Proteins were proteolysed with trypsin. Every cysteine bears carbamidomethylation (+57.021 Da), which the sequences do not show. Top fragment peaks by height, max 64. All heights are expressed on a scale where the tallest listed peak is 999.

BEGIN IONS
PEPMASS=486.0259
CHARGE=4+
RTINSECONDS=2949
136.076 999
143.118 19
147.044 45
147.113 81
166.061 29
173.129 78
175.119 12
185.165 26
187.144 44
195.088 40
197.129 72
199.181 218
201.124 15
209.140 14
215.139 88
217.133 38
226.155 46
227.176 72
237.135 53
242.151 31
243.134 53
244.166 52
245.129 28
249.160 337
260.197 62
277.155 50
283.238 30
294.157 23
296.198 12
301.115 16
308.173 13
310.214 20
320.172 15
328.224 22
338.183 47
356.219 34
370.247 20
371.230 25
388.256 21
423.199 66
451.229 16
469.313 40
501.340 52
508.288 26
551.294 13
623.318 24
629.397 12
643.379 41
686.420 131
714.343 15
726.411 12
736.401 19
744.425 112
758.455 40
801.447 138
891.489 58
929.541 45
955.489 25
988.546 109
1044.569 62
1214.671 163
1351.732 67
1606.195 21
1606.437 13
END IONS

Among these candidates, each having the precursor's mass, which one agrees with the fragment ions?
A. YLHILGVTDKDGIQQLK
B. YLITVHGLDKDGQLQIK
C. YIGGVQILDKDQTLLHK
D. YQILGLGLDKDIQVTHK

B fits best. Ion types: b and y; matched: 9 for A, 12 for B, 3 for C and 1 for D.

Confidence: near certain, 99%
Peak labels: y1 at 147.113, y2 at 260.197, y3 at 388.256, y4 at 501.340, y5 at 629.397, y6 at 686.420, y7 at 801.447, y8 at 929.541, y9 at 1044.569, y11 at 1214.671, y12 at 1351.732, b2 at 277.155, y3-H2O at 370.247, y3-NH3 at 371.230, a2 at 249.160, int TV-CO at 173.129, int IT-CO at 187.144, int HG at 195.088, int IT-H2O at 197.129, int TV at 201.124, int VH-CO at 209.140, int IT at 215.139, int VH at 237.135, int QL at 242.151, int VHG at 294.157, int DGQ at 301.115, int HGL at 308.173, int LIT-H2O at 310.214, int TVH-H2O at 320.172, int LIT at 328.224, int TVH at 338.183, int HGLD at 423.199, immonium Y at 136.076
Probable co-eluting peptide: ILEIPFTSSPKPK, 3+, precursor 486.29. Ions: b2 at 227.176, y2 at 244.166, b3 at 356.219, y4 at 469.313, y6 at 643.379, y7 at 744.425, y8 at 891.489, y9 at 988.546